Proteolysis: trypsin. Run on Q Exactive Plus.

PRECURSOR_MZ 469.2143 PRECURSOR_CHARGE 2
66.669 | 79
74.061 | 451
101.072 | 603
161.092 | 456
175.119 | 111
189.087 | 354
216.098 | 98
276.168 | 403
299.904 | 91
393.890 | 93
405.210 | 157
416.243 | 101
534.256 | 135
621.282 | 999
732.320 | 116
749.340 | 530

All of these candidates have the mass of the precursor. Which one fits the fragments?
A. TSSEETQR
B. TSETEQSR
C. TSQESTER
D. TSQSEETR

Answer: D (TSQSEETR).

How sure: 0.99
Fragment assignments: y1 at 175.119, y2 at 276.168, y3 at 405.210, y4 at 534.256, y5 at 621.282, y6 at 749.340, b2 at 189.087, y6-NH3 at 732.320, a1 at 74.061, a2 at 161.092, SQ internal at 216.098, immonium Q at 101.072